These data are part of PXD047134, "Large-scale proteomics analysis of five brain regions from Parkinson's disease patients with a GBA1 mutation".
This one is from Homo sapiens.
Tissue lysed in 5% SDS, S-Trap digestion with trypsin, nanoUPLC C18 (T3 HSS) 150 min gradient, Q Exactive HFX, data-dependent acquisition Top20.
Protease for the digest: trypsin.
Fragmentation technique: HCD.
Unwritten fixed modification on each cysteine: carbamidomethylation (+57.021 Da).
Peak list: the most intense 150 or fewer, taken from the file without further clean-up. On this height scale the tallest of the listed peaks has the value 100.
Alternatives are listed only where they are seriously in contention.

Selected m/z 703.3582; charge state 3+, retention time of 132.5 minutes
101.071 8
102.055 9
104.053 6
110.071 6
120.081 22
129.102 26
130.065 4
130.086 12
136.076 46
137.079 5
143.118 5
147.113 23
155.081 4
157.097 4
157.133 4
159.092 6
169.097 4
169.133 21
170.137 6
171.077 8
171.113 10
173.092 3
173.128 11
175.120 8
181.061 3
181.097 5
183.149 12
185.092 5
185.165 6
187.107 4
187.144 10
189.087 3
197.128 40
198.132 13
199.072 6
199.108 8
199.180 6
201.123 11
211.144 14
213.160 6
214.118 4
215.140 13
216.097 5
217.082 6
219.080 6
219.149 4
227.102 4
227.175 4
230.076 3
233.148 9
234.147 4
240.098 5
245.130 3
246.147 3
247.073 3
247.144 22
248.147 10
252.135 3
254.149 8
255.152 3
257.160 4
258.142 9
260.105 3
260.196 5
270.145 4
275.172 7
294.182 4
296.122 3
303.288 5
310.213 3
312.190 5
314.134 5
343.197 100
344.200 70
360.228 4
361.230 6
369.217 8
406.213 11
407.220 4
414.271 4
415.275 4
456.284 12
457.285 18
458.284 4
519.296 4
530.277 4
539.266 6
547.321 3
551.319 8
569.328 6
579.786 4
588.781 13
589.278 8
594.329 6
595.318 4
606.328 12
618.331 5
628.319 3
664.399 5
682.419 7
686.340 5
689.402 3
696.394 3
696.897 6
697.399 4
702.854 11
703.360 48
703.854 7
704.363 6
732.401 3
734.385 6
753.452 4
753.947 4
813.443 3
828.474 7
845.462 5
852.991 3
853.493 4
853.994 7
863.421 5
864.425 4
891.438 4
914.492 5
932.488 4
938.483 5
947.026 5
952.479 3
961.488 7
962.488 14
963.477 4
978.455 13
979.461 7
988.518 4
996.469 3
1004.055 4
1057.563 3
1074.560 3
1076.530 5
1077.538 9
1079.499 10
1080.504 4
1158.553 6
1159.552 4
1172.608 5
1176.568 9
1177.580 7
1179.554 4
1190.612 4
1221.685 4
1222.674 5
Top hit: LPTAVSLYSPTDEQSIMQK
Match confidence: almost certain
Alternative assignments: n/a
Molecular formula: C92H150N22O32S | Matched intensity: 32% | Protein: Protein piccolo (PCLO, Q9Y6V0) | Location: 1886-1904 | Neutral mass: 2107.053 Da
Peak identities: 147.113 [y1], 275.172 [y2], 406.213 [y3], 519.296 [y4], 606.328 [y5], 734.385 [y6], 863.421 [y7], 978.455 [y8], 1079.499 [y9], 1176.568 [y10], 588.781 [y10^2], 211.144 [b2], 312.190 [b3], 569.328 [b6], 682.419 [b7], 129.102 [y1-H2O], 130.086 [y1-NH3], 257.160 [y2-H2O], 258.142 [y2-NH3], 1158.553 [y10-H2O], 294.182 [b3-H2O], 551.319 [b6-H2O], 664.399 [b7-H2O], 914.492 [b9-H2O], 183.149 [a2], 703.360 [precursor^3], 252.135 [internal-PTA-H2O], 270.145 [internal-PTA], 296.122 [internal-PTD-H2O], 314.134 [internal-PTD], 101.071 [imm(Q)], 102.055 [imm(E)], 104.053 [imm(M)], 136.076 [imm(Y)], 137.079 [imm(Y) iso1], 589.278 [y10^2 iso1], 864.425 [y7 iso1], 979.461 [y8 iso1], 1080.504 [y9 iso1], 1159.552 [y10-H2O iso1], 1177.580 [y10 iso1]